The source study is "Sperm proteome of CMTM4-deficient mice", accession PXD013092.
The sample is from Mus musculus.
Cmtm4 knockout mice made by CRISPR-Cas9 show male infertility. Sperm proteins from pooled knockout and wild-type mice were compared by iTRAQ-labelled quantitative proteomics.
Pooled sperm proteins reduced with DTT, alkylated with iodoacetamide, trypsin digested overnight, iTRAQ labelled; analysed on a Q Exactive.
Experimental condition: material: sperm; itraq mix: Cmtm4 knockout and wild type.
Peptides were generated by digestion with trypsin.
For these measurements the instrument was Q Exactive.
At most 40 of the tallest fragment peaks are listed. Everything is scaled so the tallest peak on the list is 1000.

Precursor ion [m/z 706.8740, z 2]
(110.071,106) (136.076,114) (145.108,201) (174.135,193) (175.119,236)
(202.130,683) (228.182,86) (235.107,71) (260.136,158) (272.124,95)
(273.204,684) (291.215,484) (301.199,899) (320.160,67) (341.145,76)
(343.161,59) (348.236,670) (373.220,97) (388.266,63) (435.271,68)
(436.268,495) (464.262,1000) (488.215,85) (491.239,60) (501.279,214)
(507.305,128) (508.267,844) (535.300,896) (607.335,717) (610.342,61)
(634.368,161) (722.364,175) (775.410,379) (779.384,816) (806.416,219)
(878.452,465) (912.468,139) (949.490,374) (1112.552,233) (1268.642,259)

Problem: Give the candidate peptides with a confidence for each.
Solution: {"(+144.10)-GVYAVGDVC(+57.02)GK(+144.10)": 0.99}

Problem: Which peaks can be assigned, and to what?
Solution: imm(Y) = 136.08 | tag ion = 145.11 | a1 = 174.14 | b1 = 202.13 | YA internal = 235.11 | VGD internal = 272.12 | a2 = 273.20 | y1 = 291.22 | b2 = 301.20 | AVGD internal = 343.16 | y2 = 348.24 | a3 = 436.27 | b3 = 464.26 | y3-17 = 491.24 | a4 = 507.31 | y3 = 508.27 | b4 = 535.30 | y4 = 607.34 | b5 = 634.37 | y5 = 722.36 | y6 = 779.38 | b7 = 806.42 | y7 = 878.45 | y8 = 949.49 | y9 = 1112.55

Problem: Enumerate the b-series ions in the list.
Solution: b1, b2, b3, b4, b5 and b7.

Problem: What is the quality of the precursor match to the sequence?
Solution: The theoretical value, m/z 706.8759, yields a relative error of -2.7 ppm.

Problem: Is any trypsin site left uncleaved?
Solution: No, none.